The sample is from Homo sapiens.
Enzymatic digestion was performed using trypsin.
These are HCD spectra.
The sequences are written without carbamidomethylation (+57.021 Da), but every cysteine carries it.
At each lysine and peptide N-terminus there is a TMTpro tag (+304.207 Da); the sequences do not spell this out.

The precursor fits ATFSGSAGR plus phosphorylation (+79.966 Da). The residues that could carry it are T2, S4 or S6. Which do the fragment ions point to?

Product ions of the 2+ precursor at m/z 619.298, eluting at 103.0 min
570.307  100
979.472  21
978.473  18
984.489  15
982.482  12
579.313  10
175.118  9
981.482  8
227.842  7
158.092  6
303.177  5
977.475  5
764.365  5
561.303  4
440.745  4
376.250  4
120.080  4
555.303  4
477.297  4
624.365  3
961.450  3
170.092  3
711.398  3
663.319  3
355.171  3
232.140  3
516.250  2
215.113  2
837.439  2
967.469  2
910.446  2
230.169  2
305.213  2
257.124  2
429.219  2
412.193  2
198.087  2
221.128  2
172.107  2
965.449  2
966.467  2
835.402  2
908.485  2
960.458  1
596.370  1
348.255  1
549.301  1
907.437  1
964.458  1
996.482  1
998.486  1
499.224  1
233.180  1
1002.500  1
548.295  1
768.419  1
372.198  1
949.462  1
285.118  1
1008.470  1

site: S6 | peptide: ATFSGS(ph)AGR. Evidence: b4 at 711.398 and b5 at 768.419. Fits S6. Does not fit S4. Ion(s) b2 at 477.297, b3 at 624.365 and b4 at 711.398: match for S6, no match for T2.

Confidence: 99%
Fragment matches:
  175.118 y1 +R
  232.140 y2 +G
  303.177 y3 +A
  376.250 b1 +A
  477.297 b2 +T
  624.365 b3 +F
  711.398 b4 +S
  768.419 b5 +G
  158.092 y1-NH3
  215.113 y2-NH3
  372.198 y4-H3PO4
  429.219 y5-H3PO4
  516.250 y6-H3PO4
  663.319 y7-H3PO4
  764.365 y8-H3PO4
  837.439 b6-H3PO4
  908.485 b7-H3PO4
  348.255 a1
  596.370 a3
  570.307 precursor-H3PO4²⁺
  120.080 Imm-F
  305.213 cleaved tag